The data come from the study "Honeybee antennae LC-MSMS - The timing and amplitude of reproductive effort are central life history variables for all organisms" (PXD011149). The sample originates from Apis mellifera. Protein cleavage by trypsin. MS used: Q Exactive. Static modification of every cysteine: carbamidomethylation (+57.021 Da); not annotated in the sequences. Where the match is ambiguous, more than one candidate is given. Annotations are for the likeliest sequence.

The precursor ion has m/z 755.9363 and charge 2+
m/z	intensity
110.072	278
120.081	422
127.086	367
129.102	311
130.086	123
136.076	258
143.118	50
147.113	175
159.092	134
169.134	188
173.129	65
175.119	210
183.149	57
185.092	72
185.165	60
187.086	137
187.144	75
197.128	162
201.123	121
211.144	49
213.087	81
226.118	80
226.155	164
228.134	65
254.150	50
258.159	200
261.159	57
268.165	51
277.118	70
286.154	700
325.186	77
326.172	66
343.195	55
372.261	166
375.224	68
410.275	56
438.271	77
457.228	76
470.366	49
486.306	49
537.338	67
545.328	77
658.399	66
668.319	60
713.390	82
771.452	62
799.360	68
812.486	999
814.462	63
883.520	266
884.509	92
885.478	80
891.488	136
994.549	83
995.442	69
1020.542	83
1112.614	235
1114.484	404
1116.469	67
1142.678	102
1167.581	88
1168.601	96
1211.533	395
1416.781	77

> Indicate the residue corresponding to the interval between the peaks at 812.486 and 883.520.
Delta = 71.034; match: alanine (A) (residue mass 71.037).

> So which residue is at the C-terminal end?
K (lysine).

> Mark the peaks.
147.11: y1 +K | 375.22: y3 +VE | 545.33: y5 +GL | 812.49: y8 +PGL | 883.52: y9 +A | 1112.61: y11 +TQ | 286.15: b2 +VW | 129.10: y1-H2O | 130.09: y1-NH3 | 994.55: y10-NH3 | 258.16: a2 | 226.12: int APG | 228.13: int GLG | 268.17: int PGL | 325.19: int PGLG | 343.20: int ITQ | 438.27: int PGLGL | 537.34: int PGLGLV | 159.09: imm. W

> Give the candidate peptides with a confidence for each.
* VWITQAPGLGLVEK 0.99

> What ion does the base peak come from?
The ion observed at m/z 812.486 is y8. It represents the last 8 residues (PGLGLVEK), charge 1+.

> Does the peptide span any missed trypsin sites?
Count: 0.

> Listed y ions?
y1, y3, y5, y8, y9 and y11.